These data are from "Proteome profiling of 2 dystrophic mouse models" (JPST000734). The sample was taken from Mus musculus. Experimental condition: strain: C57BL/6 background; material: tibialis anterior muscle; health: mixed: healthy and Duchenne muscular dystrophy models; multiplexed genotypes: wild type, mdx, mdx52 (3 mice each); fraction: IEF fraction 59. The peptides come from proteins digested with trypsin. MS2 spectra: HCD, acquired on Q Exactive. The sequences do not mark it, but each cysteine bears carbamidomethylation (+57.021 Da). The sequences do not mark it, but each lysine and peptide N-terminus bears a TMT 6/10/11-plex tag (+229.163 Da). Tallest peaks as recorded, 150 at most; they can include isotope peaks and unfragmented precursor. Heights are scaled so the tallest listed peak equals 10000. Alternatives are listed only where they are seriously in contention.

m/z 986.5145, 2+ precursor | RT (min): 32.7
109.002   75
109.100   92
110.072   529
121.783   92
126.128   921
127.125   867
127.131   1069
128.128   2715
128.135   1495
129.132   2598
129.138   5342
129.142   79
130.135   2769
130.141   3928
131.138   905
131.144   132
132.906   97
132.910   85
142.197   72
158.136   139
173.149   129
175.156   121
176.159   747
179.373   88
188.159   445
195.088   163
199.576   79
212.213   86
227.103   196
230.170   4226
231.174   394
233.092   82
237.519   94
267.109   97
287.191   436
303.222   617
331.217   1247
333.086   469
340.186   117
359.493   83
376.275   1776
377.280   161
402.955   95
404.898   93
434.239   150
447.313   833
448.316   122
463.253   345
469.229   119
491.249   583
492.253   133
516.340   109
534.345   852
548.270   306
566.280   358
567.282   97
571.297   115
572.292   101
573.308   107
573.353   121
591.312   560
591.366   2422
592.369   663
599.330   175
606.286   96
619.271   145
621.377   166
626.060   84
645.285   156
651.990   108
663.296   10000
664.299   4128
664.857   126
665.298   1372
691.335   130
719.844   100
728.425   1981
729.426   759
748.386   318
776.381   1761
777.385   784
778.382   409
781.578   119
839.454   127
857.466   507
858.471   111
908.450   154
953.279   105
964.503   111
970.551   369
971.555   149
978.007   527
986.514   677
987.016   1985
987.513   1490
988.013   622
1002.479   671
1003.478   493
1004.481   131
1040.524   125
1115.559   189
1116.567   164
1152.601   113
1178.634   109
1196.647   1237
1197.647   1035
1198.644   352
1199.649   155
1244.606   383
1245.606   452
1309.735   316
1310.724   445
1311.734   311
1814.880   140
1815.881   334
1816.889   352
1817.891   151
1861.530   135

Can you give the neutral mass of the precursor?
That works out to 1971.014 Da: (m/z − 1.00728) × 2.

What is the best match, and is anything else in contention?
TCGDIPELEHGSAK - 0.99

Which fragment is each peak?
{"110.07": "Imm-H", "126.13": "tag reporter", "127.13": "tag reporter", "127.13": "tag reporter", "128.13": "tag reporter", "128.14": "tag reporter", "129.13": "tag reporter", "129.14": "tag reporter", "129.14": "tag reporter", "130.14": "tag reporter", "130.14": "tag reporter", "131.14": "tag reporter", "131.14": "tag reporter", "195.09": "int. HG", "227.10": "int. PE", "230.17": "cleaved tag", "231.17": "cleaved tag M+1", "267.11": "int. EH", "303.22": "a1+", "331.22": "b1+", "333.09": "int. CGD", "340.19": "int. IPE", "376.28": "y1+", "377.28": "y1+ M+1", "447.31": "y2+", "448.32": "y2+ M+1", "463.25": "a2+", "469.23": "int. PELE", "491.25": "b2+", "492.25": "b2+ M+1", "534.35": "y3+", "548.27": "b3+", "573.35": "y4-H2O+", "591.37": "y4+", "592.37": "y4+ M+1", "606.29": "int. PELEH", "645.29": "b4-H2O+", "663.30": "b4+", "664.30": "b4+ M+1", "665.30": "b4+ M+2", "691.34": "b10++", "719.84": "b11++", "728.43": "y5+", "729.43": "y5+ M+1", "748.39": "a5+", "776.38": "b5+", "777.39": "b5+ M+1", "778.38": "b5+ M+2", "839.45": "y6-H2O+", "857.47": "y6+", "858.47": "y6+ M+1", "970.55": "y7+", "971.56": "y7+ M+1", "978.01": "parent-NH3++", "986.51": "parent++", "1002.48": "b7+", "1003.48": "b7+ M+1", "1004.48": "b7+ M+2", "1115.56": "b8+", "1116.57": "b8+ M+1", "1178.63": "y9-H2O+", "1196.65": "y9+", "1197.65": "y9+ M+1", "1198.64": "y9+ M+2", "1199.65": "y9+ M+3", "1244.61": "b9+", "1245.61": "b9+ M+1", "1309.74": "y10+"}

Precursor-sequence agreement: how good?
Taking 986.5141 as the calculated m/z, the error equals +0.4 ppm.

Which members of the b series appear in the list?
b1, b2, b3, b4, b5, b7, b8, b9, b10 and b11.